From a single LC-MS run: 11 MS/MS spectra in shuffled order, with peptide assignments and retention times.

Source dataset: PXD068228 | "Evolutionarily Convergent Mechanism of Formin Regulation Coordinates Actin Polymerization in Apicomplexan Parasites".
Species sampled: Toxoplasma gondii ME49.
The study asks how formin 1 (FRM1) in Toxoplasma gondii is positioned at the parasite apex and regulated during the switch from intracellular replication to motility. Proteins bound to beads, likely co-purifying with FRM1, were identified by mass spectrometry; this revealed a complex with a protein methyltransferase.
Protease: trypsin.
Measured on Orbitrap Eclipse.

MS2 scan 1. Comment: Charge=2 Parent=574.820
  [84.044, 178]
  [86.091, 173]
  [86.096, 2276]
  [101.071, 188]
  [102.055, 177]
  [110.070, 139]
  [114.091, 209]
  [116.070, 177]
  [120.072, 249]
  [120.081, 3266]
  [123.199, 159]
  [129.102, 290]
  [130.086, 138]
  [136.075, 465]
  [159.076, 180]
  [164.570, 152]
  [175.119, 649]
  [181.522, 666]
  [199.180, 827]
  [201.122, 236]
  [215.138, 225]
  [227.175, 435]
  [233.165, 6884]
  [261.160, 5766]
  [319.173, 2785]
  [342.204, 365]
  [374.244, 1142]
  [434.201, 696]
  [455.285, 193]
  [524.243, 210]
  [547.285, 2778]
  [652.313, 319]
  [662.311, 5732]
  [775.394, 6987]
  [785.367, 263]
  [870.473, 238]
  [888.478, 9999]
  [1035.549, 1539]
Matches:
* LFLLDLDGSR: 99%
Fragment assignments: 86.096 imm L/I; 120.081 imm F; 175.119 y1; 199.180 int. LL-28; 227.175 int. LL; 233.165 a2; 261.160 b2; 319.173 y3; 342.204 int. LLD; 374.244 b3; 434.201 y4; 455.285 int. LLDL; 547.285 y5; 662.311 y6; 775.394 y7; 870.473 y8-18; 888.478 y8; 1035.549 y9
Recorded at 91.2 min

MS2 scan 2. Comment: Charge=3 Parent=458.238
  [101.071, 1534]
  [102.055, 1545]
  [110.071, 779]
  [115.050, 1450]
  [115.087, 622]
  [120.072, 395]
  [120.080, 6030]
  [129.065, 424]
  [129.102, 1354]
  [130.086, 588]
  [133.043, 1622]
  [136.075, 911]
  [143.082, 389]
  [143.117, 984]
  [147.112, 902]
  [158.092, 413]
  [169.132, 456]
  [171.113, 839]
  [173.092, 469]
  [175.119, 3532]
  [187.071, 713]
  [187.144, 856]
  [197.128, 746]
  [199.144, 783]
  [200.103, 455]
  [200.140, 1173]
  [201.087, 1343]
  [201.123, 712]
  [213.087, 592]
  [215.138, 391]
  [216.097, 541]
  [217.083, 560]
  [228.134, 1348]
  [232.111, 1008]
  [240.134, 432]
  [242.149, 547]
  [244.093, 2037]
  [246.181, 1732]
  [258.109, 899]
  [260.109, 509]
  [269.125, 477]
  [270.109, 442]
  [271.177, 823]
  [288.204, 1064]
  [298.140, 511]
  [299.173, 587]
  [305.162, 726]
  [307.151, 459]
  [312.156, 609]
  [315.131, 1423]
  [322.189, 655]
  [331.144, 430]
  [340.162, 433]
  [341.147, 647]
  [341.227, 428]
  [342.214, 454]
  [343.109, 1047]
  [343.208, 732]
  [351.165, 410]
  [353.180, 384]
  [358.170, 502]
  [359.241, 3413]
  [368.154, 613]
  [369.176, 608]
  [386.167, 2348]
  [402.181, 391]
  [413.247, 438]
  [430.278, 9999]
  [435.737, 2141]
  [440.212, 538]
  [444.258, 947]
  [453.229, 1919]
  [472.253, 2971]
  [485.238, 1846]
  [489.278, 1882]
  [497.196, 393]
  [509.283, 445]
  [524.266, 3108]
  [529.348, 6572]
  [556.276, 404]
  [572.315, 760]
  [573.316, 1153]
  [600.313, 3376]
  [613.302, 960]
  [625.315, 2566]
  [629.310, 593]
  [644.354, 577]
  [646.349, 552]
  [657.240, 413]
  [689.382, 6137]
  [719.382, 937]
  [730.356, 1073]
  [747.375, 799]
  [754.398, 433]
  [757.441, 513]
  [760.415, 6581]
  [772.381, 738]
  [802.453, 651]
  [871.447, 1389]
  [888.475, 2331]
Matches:
* GGEAAVQAC(cam)VAALR: 99%
Fragment assignments: 101.071 imm Q; 102.055 imm E; 115.050 b2; 115.087 int. AA-28; 133.043 imm C(cam); 143.082 int. AA; 143.117 int. AV-28; 158.092 y1-17; 171.113 int. AV; 173.092 int. EA-28; 175.119 y1; 187.071 int. GE; 200.103 int. QA; 200.140 int. VQ-28; 201.087 int. EA; 216.097 a3; 228.134 int. VQ; 232.111 int. C(cam)V-28; 242.149 int. AAV; 244.093 b3; 258.109 int. GEA; 260.109 int. C(cam)V; 271.177 y2-17; 288.204 y2; 299.173 int. AVQ; 315.131 b4; 331.144 int. AC(cam)V; 342.214 y3-17; 359.241 y3; 368.154 b5-18; 386.167 b5; 402.181 int. AC(cam)VA; 413.247 y4-17; 430.278 y4; 485.238 b6; 529.348 y5; 613.302 b7; 689.382 y6; 760.415 y7; 871.447 y8-17; 888.475 y8
Probable second peptide in the scan: RVSEQFTAMFR, 3+, precursor 457.90. Ions: 322.189 y2; 343.208 b3; 453.229 y3; 472.253 b4; 524.266 y4; 600.313 b5; 625.315 y5; 747.375 b6; 772.381 y6
Recorded at 56.2 min

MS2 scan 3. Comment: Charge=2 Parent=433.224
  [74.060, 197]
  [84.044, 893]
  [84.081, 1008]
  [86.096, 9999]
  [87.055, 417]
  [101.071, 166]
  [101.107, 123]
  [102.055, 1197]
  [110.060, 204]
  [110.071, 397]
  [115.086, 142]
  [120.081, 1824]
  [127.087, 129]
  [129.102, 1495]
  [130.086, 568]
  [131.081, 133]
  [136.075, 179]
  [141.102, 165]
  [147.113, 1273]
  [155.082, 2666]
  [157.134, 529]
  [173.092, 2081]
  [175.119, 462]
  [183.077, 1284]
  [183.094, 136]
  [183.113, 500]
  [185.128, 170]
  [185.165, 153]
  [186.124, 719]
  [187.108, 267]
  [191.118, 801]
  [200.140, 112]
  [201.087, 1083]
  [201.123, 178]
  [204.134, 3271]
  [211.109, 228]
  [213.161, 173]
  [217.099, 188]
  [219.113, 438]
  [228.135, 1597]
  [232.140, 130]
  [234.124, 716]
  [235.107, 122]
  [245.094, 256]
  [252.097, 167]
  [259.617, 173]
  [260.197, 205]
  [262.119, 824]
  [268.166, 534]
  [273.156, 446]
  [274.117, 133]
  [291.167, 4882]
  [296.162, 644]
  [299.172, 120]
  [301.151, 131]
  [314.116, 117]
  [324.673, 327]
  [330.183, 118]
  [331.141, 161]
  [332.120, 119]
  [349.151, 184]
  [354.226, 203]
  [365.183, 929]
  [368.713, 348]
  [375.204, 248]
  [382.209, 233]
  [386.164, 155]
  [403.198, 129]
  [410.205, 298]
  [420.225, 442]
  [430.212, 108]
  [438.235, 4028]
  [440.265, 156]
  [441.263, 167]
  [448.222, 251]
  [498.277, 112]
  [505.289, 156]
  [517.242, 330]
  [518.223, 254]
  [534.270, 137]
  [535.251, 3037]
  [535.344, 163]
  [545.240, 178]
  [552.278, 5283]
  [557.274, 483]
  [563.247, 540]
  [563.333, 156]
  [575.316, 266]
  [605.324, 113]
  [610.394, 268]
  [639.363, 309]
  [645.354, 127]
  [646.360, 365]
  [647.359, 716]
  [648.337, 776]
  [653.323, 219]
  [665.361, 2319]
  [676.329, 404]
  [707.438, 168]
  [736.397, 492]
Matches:
* EALNFSGK: 99%
Fragment assignments: 84.044 imm E-18; 84.081 imm K-17; 86.096 imm L/I; 87.055 imm N; 101.107 imm K; 102.055 a1; 120.081 imm F; 129.102 y1-18; 130.086 y1-17; 147.113 y1; 157.134 int. AL-28; 173.092 a2; 183.077 b2-18; 185.128 int. AL; 186.124 y2-18; 187.108 y2-17; 200.140 int. LN-28; 201.087 b2; 204.134 y2; 211.109 y4-17^2; 217.099 int. FS-18; 228.135 int. LN; 234.124 int. NF-28; 235.107 int. FS; 262.119 int. NF; 273.156 y3-18; 291.167 y3; 296.162 b3-18; 299.172 int. ALN; 324.673 y6-17^2; 331.141 int. NFS-18; 349.151 int. NFS; 375.204 int. LNF; 410.205 b4-18; 420.225 y4-18; 438.235 y4; 534.270 y5-18; 535.251 y5-17; 552.278 y5; 557.274 b5-18; 648.337 y6-17; 665.361 y6; 736.397 y7
Recorded at 27.2 min

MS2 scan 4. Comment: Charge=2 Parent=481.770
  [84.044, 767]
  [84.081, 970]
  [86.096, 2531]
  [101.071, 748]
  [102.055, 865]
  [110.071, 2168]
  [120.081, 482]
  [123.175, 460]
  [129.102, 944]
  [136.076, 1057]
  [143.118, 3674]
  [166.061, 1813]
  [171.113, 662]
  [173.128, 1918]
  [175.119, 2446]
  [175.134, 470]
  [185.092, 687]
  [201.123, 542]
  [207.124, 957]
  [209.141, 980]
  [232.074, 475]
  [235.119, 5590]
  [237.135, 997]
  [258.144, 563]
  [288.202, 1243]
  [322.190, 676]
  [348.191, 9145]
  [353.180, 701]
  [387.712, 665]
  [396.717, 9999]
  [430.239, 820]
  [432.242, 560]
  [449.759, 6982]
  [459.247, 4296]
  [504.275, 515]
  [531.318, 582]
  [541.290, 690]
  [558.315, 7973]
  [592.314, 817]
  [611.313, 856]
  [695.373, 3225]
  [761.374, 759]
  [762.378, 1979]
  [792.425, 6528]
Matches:
* AVPHVHFR: 99%
Fragment assignments: 110.071 imm H; 120.081 imm F; 143.118 a2; 171.113 b2; 175.119 y1; 207.124 int. PH-28; 209.141 int. HV-28; 235.119 int. PH; 237.135 int. HV; 322.190 y2; 348.191 y5^2; 396.717 y6^2; 459.247 y3; 541.290 y4-17; 558.315 y4; 695.373 y5; 792.425 y6
Recorded at 17.9 min

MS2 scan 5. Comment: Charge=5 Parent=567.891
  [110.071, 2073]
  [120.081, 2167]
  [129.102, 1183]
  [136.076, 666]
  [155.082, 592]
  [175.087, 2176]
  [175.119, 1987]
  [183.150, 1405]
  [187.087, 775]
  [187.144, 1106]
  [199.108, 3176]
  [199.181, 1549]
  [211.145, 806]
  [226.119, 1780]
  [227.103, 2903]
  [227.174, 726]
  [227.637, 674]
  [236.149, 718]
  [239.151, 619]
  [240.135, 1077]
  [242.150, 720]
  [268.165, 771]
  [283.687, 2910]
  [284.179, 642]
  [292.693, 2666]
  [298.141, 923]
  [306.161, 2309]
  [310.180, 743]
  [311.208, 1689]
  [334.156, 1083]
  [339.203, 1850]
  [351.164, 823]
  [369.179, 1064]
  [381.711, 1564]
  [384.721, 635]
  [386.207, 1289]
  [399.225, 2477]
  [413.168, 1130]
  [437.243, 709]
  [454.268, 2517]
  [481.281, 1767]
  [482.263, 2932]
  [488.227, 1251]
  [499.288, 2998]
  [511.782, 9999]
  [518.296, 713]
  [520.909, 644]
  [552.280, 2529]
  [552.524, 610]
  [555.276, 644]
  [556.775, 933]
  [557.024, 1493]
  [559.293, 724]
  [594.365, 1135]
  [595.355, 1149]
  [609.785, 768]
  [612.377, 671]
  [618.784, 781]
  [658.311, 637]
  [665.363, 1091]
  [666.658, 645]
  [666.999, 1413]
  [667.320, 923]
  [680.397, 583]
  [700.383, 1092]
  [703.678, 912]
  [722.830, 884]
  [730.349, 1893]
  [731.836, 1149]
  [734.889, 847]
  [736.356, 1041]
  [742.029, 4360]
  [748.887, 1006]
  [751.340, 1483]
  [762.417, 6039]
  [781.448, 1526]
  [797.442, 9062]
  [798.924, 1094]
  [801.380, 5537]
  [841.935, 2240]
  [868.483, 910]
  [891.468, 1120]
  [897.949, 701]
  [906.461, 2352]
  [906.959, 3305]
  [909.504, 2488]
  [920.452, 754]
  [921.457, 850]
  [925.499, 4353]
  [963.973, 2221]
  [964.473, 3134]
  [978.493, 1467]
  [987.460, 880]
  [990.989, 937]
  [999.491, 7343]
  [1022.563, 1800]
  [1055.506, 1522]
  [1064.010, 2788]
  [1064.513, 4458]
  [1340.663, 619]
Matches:
* QKEIIPEADESVRPQHSEPLTFER: 99%
Fragment assignments: 110.071 imm H; 120.081 b2-18^2; 175.119 y1; 226.119 y3^2; 239.151 b2-18; 240.135 b2-17; 298.141 int. PEA; 369.179 b3-17; 381.711 y6^2; 386.207 b3; 413.168 int. PEAD; 481.281 b4-18; 482.263 b4-17; 499.288 b4; 552.280 y4; 594.365 b5-18; 595.355 b5-17; 612.377 b5; 665.363 y5; 666.658 y17^3; 742.029 y19^3; 748.887 y12^2; 762.417 y6; 841.935 y14^2; 891.468 y7; 897.949 y15-17^2; 906.461 y15^2; 906.959 y15^2 iso1; 909.504 b8; 963.973 y16^2; 964.473 b17-17^2; 978.493 y8; 990.989 y17-17^2; 999.491 y17^2; 1055.506 y18-17^2; 1064.010 y18^2; 1064.513 y18^2 iso1; 1340.663 y11
Probable second peptide in the scan: LPGAPPVDLEK, 2+, precursor 568.32. Ions: 211.145 b2; 268.165 b3; 339.203 b4; 797.442 y7; 868.483 y8; 925.499 y9
Recorded at 55.6 min

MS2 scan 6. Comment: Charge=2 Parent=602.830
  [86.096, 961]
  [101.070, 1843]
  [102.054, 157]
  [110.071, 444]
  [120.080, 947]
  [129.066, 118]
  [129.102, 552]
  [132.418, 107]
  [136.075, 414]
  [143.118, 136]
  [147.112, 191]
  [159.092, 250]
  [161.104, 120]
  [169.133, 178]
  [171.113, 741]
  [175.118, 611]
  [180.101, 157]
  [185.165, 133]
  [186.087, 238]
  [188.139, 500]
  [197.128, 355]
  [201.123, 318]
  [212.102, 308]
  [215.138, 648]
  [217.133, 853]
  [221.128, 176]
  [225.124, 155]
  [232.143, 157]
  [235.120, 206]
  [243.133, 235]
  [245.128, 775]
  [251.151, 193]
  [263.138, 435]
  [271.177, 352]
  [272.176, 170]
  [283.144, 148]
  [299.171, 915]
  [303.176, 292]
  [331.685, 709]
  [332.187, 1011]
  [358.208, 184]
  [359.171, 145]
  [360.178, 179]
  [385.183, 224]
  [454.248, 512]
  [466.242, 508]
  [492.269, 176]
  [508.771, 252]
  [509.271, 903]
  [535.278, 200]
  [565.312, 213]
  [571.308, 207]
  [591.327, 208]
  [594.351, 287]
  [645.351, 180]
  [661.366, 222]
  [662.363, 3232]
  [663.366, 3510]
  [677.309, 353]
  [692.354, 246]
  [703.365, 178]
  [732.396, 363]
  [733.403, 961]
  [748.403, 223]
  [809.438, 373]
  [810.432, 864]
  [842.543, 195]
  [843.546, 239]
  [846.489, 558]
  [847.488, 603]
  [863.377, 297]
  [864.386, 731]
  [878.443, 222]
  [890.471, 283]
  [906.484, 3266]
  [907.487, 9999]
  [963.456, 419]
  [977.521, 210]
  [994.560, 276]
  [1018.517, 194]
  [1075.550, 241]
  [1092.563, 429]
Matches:
* LGQPFPVYAGR: 99%
Fragment assignments: 86.096 imm L/I; 101.070 imm Q; 120.080 imm F; 136.075 imm Y; 143.118 a2; 171.113 b2; 175.118 y1; 232.143 y2; 271.177 a3; 299.171 b3; 303.176 y3; 331.685 y6^2; 466.242 y4; 565.312 y5; 662.363 y6; 809.438 y7; 906.484 y8
Recorded at 60.5 min

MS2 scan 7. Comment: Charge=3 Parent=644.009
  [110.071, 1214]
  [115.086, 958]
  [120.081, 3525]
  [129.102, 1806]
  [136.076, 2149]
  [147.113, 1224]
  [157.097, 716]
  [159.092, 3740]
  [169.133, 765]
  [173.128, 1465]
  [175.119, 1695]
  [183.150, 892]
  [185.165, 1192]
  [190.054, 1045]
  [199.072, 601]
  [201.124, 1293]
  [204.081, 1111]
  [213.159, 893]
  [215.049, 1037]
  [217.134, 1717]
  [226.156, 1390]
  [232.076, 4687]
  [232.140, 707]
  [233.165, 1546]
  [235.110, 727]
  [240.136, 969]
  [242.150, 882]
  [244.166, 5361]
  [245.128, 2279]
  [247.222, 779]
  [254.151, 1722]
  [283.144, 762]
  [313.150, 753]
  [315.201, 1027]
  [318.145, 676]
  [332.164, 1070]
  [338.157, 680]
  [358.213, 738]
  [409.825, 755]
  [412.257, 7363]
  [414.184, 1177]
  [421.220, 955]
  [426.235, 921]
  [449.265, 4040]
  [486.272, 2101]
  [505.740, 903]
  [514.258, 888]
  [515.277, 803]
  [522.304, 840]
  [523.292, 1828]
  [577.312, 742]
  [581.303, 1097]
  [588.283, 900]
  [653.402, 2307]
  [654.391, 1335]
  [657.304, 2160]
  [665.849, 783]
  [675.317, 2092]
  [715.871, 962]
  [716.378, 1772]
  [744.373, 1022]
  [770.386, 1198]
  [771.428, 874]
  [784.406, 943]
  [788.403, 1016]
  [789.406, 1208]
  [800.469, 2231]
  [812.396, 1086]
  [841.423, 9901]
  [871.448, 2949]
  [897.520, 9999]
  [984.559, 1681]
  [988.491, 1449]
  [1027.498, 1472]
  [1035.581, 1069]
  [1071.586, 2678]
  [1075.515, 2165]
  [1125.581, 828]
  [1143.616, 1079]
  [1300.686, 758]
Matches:
* AC(cam)LSGVSLASSPFLQPAPK: 99%
Fragment assignments: 120.081 imm F; 129.102 y1-18; 147.113 y1; 157.097 int. GV; 173.128 int. LS-28; 201.124 int. LS; 204.081 a2; 217.134 int. PF-28; 226.156 y2-18; 232.076 b2; 242.150 int. LQ; 244.166 y2; 245.128 int. PF; 315.201 y3; 332.164 int. SPF; 358.213 int. PFL; 412.257 y4; 414.184 b4-18; 449.265 y8^2; 486.272 int. PFLQ; 523.292 y5-17; 588.283 b6; 653.402 y6; 657.304 b7-18; 675.317 b7; 770.386 b8-18; 788.403 b8; 800.469 y7; 841.423 b9-18; 897.520 y8; 984.559 y9; 1071.586 y10; 1125.581 y11-17
Recorded at 85.1 min

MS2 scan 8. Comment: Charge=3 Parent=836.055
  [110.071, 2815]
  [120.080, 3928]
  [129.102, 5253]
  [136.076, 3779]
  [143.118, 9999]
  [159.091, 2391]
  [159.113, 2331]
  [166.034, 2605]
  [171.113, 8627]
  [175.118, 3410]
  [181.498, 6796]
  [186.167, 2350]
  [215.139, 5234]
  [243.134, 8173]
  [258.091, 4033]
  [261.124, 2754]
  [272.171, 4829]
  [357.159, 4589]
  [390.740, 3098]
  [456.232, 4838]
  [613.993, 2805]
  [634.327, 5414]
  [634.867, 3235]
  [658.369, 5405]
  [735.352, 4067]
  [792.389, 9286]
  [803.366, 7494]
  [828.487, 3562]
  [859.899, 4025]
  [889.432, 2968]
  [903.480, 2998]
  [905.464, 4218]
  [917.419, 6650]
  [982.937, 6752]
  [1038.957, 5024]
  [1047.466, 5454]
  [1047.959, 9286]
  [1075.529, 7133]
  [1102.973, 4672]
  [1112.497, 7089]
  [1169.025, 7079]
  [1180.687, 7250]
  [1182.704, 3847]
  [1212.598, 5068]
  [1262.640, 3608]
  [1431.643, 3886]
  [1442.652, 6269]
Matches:
* AVLEEMDLYDDHSC(cam)AVC(cam)LLPR: 99%
Fragment assignments: 110.071 imm H; 136.076 imm Y; 143.118 a2; 171.113 b2; 175.118 y1; 215.139 int. LE-28; 243.134 int. LE; 272.171 y2; 658.369 y5; 803.366 y13^2; 828.487 y7; 859.899 y14^2; 917.419 y15^2; 982.937 y16^2; 1038.957 y17-17^2; 1047.466 y17^2; 1047.959 y17^2 iso1; 1075.529 y9; 1102.973 y18-18^2; 1212.598 y10; 1442.652 y12
Recorded at 90.2 min

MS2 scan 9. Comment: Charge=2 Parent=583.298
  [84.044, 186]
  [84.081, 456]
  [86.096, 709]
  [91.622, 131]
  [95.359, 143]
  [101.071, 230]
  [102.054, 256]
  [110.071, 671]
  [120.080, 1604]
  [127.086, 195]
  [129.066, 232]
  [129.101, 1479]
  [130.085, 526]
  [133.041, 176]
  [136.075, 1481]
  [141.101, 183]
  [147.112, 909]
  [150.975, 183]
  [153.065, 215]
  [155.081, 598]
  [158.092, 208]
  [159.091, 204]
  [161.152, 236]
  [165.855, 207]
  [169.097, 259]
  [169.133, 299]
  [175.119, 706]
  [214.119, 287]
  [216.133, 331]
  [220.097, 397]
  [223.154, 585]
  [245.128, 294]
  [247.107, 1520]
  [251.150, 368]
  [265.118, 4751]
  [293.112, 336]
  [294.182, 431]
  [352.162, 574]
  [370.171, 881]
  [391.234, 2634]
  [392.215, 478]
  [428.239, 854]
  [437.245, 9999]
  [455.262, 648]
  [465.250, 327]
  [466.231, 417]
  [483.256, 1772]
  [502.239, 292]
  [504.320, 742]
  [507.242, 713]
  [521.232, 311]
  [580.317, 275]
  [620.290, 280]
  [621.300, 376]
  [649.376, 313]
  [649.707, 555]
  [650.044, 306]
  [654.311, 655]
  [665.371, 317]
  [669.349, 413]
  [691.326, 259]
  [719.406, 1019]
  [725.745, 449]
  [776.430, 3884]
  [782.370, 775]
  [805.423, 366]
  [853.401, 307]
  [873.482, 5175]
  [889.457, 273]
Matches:
* EYPGSQLPFK: 99%
Fragment assignments: 84.044 imm E-18; 84.081 imm K-17; 86.096 imm L/I; 101.071 imm Q; 102.054 a1; 120.080 imm F; 127.086 int. PG-28; 129.101 y1-18; 130.085 y1-17; 136.075 imm Y; 147.112 y1; 155.081 int. PG; 245.128 int. PF; 265.118 a2; 293.112 b2; 294.182 y2; 370.171 int. PGSQ; 391.234 y3; 428.239 y8-18^2; 437.245 y8^2; 483.256 int. PGSQL; 504.320 y4; 719.406 y6; 776.430 y7; 873.482 y8
Recorded at 58.6 min

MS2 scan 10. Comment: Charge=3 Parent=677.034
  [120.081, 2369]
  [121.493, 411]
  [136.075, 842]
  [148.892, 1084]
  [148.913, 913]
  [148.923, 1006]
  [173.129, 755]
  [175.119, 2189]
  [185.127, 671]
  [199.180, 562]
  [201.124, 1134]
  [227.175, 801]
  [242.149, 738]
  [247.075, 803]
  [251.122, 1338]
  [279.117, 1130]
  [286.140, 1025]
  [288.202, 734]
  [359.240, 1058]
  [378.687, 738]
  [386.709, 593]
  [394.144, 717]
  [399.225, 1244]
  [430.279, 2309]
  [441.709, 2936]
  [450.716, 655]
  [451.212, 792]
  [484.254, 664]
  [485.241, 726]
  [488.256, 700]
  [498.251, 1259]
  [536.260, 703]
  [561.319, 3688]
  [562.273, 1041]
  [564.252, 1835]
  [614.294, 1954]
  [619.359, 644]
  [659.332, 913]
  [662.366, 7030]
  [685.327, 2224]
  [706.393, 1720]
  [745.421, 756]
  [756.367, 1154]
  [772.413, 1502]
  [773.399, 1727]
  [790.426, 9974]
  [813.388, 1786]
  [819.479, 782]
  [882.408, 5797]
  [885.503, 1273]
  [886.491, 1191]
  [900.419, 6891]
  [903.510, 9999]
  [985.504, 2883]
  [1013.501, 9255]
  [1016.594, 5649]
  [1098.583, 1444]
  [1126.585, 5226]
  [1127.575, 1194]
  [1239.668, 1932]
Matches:
* DRINDAAGSIILQTMAALR: 99%
Fragment assignments: 173.129 int. SI-28; 175.119 y1; 185.127 int. AL; 199.180 int. II-28; 201.124 int. SI; 227.175 int. II; 242.149 int. LQ; 288.202 y2; 359.240 y3; 378.687 b7^2; 386.709 y7-18^2; 430.279 y4; 441.709 b9-18^2; 450.716 b9^2; 498.251 b10-18^2; 561.319 y5; 614.294 b5; 662.366 y6; 685.327 b6; 756.367 b7; 772.413 y7-18; 773.399 y7-17; 790.426 y7; 813.388 b8; 882.408 b9-18; 885.503 y8-18; 886.491 y8-17; 900.419 b9; 903.510 y8; 985.504 a10; 1013.501 b10; 1016.594 y9; 1126.585 b11; 1239.668 b12
Recorded at 110.8 min

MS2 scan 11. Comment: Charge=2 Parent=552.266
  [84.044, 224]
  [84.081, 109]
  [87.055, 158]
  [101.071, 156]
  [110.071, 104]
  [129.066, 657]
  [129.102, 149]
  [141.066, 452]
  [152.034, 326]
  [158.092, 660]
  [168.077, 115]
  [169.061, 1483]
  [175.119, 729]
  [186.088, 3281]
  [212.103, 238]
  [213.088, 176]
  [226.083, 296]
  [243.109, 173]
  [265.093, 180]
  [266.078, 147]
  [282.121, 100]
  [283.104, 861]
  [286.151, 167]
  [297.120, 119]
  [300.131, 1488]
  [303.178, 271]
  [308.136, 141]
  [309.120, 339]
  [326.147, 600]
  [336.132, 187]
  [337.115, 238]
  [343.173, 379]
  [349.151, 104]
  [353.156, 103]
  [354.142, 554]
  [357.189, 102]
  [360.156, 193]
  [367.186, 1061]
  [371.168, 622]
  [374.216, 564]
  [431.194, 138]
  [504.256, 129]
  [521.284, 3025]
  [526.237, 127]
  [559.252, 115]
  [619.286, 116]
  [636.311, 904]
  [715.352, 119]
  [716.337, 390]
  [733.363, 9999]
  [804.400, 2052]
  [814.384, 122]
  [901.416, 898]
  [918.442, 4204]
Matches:
* GQNAPDFAQR: 99%
Fragment assignments: 84.044 imm Q-17; 87.055 imm N; 101.071 imm Q; 158.092 a2; 168.077 b2-18; 169.061 b2-17; 175.119 y1; 186.088 b2; 213.088 int. PD; 243.109 int. QN; 282.121 b3-18; 283.104 b3-17; 286.151 y2-17; 300.131 b3; 303.178 y2; 343.173 a4; 353.156 b4-18; 354.142 b4-17; 357.189 y3-17; 360.156 int. PDF; 367.186 y6^2; 371.168 b4; 374.216 y3; 431.194 int. APDF; 504.256 y4-17; 521.284 y4; 559.252 int. PDFAQ; 619.286 y5-17; 636.311 y5; 715.352 y6-18; 716.337 y6-17; 733.363 y6; 804.400 y7; 901.416 y8-17; 918.442 y8
Recorded at 20.1 min